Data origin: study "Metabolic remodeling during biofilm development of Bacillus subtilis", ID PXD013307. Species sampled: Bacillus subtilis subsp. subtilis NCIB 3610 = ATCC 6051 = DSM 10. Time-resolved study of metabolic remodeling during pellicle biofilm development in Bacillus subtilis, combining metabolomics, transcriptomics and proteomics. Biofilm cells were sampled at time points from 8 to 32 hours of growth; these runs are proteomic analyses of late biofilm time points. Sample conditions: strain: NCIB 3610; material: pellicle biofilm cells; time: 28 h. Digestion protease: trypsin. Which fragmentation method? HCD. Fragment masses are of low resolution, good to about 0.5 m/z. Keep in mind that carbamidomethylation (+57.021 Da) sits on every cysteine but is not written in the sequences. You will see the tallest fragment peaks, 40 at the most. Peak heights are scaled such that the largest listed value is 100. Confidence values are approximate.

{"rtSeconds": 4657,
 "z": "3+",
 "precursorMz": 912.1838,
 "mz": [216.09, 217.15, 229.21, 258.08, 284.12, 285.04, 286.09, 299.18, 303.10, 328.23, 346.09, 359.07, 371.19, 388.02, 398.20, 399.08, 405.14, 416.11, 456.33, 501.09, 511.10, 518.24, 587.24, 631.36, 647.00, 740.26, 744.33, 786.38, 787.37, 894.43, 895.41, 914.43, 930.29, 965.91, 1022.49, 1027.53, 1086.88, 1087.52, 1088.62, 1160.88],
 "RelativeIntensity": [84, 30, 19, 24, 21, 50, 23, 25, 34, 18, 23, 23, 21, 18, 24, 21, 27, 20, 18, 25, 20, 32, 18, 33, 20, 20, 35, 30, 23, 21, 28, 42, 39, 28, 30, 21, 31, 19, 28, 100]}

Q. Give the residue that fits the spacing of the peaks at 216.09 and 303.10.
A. Gap 87.01: serine (S), residue mass 87.03.

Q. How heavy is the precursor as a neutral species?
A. 2733.530 Da = 3 × (m/z − 1.00728).

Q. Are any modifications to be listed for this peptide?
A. Negative.

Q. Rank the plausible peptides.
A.
* TNSLFELASLSKPFTALGIILLEEK (0.99)

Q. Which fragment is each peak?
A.
b2: 216.09
y2-H2O: 258.08
b3-H2O: 285.04
b3: 303.10
b4-H2O: 398.20
y3: 405.14
b4: 416.11
y4: 518.24
y5: 631.36
y6: 744.33
y14²⁺: 786.38
y8: 914.43
y17²⁺: 930.29
y18²⁺: 965.91
y19²⁺: 1022.49
y9: 1027.53
y20²⁺: 1086.88

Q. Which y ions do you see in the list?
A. y3, y4, y5, y6, y8, y9, y14, y17, y18, y19 and y20.

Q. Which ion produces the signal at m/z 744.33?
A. What appears at m/z 744.33 is y6, namely the last 6 residues (ILLEEK), charge 1+.

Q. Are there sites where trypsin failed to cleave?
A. The peptide contains none.

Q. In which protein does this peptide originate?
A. Penicillin-binding protein 4* (pbpE, P32959), residues 53 to 77.